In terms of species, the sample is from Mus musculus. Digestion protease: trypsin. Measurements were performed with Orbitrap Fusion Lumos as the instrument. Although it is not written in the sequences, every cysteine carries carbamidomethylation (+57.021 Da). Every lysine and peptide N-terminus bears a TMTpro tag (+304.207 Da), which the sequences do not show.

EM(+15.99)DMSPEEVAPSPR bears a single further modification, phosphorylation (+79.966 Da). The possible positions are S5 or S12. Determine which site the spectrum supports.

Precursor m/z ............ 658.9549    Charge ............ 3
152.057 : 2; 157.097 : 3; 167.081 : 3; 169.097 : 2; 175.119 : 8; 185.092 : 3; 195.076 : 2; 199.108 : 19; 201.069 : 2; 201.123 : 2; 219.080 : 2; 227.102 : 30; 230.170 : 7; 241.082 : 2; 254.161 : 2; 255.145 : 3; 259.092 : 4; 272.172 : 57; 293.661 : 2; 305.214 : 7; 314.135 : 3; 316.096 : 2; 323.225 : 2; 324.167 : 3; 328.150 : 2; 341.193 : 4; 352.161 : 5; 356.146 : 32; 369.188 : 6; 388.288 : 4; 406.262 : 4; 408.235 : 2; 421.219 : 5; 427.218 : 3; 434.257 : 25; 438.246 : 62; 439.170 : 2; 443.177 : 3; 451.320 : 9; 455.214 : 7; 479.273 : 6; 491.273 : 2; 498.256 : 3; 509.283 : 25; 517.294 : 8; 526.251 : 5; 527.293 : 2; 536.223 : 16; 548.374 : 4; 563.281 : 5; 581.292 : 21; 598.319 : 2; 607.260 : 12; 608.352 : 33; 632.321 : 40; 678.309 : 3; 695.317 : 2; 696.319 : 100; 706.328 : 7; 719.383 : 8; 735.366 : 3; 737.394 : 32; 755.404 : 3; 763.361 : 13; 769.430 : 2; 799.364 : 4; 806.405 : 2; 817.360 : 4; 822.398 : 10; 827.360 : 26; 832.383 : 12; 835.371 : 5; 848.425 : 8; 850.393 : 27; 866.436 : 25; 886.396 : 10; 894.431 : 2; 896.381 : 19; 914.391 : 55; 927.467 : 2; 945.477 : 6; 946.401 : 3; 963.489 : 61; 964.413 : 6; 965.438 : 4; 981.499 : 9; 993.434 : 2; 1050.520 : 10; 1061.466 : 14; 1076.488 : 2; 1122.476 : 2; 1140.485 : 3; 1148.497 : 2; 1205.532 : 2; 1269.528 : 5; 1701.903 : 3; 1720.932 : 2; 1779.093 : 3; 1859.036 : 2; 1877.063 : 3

Checked against y4 at 536.223, b5 at 914.391 and y9 at 1061.466: S12 fits, no fit for S5. The modified site is S12, giving EM(+15.99)DMSPEEVAPS(+79.97)PR.

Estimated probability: 0.99
Peaks accounted for: 175.119 (y1), 272.172 (y2), 439.170 (y3), 536.223 (y4), 607.260 (y5), 706.328 (y6), 835.371 (y7), 964.413 (y8), 1061.466 (y9), 1148.497 (y10), 434.257 (b1), 581.292 (b2), 696.319 (b3), 827.360 (b4), 914.391 (b5), 1140.485 (b7), 1269.528 (b8), 254.161 (y2-H2O), 255.145 (y2-NH3), 341.193 (y3-H3PO4), 438.246 (y4-H3PO4), 509.283 (y5-H3PO4), 608.352 (y6-H3PO4), 737.394 (y7-H3PO4), 817.360 (y7-H2O), 866.436 (y8-H3PO4), 946.401 (y8-H2O), 963.489 (y9-H3PO4), 1050.520 (y10-H3PO4), 517.294 (b2-CH4SO), 563.281 (b2-H2O), 632.321 (b3-CH4SO), 678.309 (b3-H2O), 763.361 (b4-CH4SO), 850.393 (b5-CH4SO), 896.381 (b5-H2O), 993.434 (b6-H2O), 1076.488 (b7-CH4SO), 1122.476 (b7-H2O), 1205.532 (b8-CH4SO), 406.262 (a1), 799.364 (a4), 886.396 (a5), 157.097 (SP-CO internal), 167.081 (SP-H2O internal), 169.097 (AP internal), 185.092 (SP internal), 199.108 (PE-CO internal), 201.069 (MS-H2O internal), 219.080 (MS internal), 227.102 (PE internal), 241.082 (EE-H2O internal), 259.092 (EE internal), 314.135 (SPE internal), 356.146 (PEE internal), 443.177 (SPEE internal), 455.214 (PEEV internal), 526.251 (PEEVA internal), 305.214 (intact tag)